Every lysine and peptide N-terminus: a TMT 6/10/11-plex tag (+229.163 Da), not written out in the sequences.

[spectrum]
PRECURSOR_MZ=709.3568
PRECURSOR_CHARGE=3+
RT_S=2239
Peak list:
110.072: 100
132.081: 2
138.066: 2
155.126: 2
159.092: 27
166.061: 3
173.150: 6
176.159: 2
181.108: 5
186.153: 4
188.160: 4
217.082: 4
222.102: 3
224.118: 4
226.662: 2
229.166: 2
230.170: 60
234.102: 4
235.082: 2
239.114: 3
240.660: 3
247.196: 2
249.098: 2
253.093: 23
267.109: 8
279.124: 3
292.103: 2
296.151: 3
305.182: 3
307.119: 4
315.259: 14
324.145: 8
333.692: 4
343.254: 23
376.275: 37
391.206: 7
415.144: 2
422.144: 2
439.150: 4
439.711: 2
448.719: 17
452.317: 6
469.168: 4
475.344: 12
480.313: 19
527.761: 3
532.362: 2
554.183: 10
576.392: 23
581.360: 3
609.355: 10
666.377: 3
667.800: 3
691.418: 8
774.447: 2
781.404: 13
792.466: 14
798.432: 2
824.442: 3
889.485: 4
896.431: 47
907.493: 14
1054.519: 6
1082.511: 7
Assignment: LHEGDDWHDTDTVK
How sure: secure, 99%
Other possibilities: -
Monoisotopic mass: 2125.0482 Da | Mass error: +0.2 ppm | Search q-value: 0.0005 | From protein: Bet v I/Major latex protein domain-containing protein (KIW84_044613, A0A9D5AQL9) | Species: Pisum sativum | Order taken from the database: none
Assigned peaks: imm. H 110.072, imm. W 159.092, int(DT) 217.082, whole tag 230.170, int(HE-CO) 239.114, b2++ 240.660, int(HE-H2O) 249.098, int(HD) 253.093, int(HE) 267.109, int(WH-CO) 296.151, b3++ 305.182, a1+ 315.259, int(WH) 324.145, b4++ 333.692, b1+ 343.254, y1+ 376.275, b5++ 391.206, b6-H2O++ 439.711, b6++ 448.719, a2+ 452.317, int(HDTD) 469.168, y2+ 475.344, b2+ 480.313, y3+ 576.392, a3+ 581.360, b3+ 609.355, b4+ 666.377, b9++ 667.800, y4+ 691.418, b5+ 781.404, y5+ 792.466, y6-H2O+ 889.485, b6+ 896.431, y6+ 907.493, a7+ 1054.519, b7+ 1082.511

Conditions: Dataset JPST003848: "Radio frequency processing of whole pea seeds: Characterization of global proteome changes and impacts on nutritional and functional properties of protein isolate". Biological source: Lathyrus oleraceus subsp. oleraceus. Experimental condition: material: seed protein isolate. Enzyme used for proteolysis: trypsin. Spectra were recorded on Q Exactive using HCD fragmentation.